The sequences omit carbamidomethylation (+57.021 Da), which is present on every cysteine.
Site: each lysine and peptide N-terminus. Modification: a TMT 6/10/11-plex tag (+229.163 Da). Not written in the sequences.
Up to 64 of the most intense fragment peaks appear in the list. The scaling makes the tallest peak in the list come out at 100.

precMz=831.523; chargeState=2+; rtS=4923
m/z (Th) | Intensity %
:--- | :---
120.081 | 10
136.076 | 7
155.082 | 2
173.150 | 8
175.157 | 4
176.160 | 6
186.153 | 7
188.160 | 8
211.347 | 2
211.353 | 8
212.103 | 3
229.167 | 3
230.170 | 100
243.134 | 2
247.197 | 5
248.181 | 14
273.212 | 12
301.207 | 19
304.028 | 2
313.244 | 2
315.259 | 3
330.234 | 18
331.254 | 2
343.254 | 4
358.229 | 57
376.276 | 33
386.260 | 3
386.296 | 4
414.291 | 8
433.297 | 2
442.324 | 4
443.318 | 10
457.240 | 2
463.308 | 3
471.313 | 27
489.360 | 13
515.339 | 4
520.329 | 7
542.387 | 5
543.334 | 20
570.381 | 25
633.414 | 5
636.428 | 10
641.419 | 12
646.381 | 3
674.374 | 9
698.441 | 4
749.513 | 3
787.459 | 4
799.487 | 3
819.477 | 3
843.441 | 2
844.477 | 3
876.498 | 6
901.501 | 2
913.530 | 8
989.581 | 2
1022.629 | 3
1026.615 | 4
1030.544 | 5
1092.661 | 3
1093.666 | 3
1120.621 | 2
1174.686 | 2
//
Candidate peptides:
- QIVAGTNLFIK - 99%
PTMs: only the fixed ones
Matched intensity: 60%
Backbone bonds with an ion: 10 of 10
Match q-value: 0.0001
Protein: Cystatin-B (Cstb, Q62426)
Residues: 46-56
Neutral mass: 1661.031 Da
Assignments:
- 120.081: F immonium
- 230.170: whole tag
- 330.234: a1
- 358.229: b1
- 376.276: y1
- 443.318: a2
- 471.313: b2
- 489.360: y2
- 542.387: a3
- 570.381: b3
- 636.428: y3
- 641.419: b4
- 698.441: b5
- 749.513: y4
- 799.487: b6
- 913.530: b7
- 1026.615: b8
- 1092.661: y8
- 1093.666: y8 isotope
Further peaks fit a co-eluting peptide: AIEMLGGELGSK, charge 2, m/z 831.98; its peaks: b2 414.291, y2 463.308, y3 520.329, b3 543.334, y4 633.414, b4 674.374, b5 787.459, y6 819.477, b6 844.477, y7 876.498, b7 901.501, y8 989.581, b8 1030.544, y9 1120.621

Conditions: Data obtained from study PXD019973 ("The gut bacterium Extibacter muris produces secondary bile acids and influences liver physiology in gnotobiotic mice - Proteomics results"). The sample material stems from Mus musculus. Conditions of this sample: material: liver. The digesting enzyme was trypsin. Acquisition was done on Q Exactive HF.